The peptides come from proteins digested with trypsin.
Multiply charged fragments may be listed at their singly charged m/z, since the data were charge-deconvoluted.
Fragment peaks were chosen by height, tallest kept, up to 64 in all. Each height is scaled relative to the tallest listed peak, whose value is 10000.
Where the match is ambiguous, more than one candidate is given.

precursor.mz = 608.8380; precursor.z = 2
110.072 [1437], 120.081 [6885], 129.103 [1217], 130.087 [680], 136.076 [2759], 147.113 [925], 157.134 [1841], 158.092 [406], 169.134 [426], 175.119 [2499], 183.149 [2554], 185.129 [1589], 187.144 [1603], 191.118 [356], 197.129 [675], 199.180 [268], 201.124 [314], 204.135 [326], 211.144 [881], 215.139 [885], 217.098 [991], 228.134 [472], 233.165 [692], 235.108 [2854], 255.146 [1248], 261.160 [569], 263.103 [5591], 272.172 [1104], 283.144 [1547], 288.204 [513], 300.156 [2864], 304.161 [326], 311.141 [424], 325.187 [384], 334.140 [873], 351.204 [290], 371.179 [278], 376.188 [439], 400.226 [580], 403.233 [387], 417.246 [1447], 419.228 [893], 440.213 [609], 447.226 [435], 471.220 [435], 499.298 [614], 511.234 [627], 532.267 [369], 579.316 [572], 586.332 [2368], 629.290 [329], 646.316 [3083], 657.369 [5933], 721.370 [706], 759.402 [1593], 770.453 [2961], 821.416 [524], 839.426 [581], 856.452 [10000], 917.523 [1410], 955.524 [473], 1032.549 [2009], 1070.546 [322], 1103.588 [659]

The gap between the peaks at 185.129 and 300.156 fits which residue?
They sit 115.027 apart, and that matches aspartate (D) (residue mass 115.027).

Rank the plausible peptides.
LADFLASVQPR - 0.99

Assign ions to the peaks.
* 120.081 = imm(F)
* 157.134 = a2
* 158.092 = y1-NH3
* 175.119 = y1
* 185.129 = b2
* 255.146 = y2-NH3
* 272.172 = y2
* 300.156 = b3
* 325.187 = int VQP
* 334.140 = int ADF
* 376.188 = int DFL
* 419.228 = a4
* 447.226 = b4
* 499.298 = y4
* 586.332 = y5
* 657.369 = y6
* 770.453 = y7
* 917.523 = y8
* 1032.549 = y9
* 1103.588 = y10

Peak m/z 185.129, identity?
For m/z 185.129, the assignment is b2: the first 2 residues (LA), charge 1+.

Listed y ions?
y1, y2, y4, y5, y6, y7, y8, y9 and y10.

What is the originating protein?
SFRICE_009718 (SFRICE_009718, A0A2H1VLI5, Spodoptera frugiperda), residues 1584 to 1594; it is shared, with other genes numbering 1.

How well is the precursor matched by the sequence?
Theoretical m/z = 608.8379, thus error = +0.2 ppm.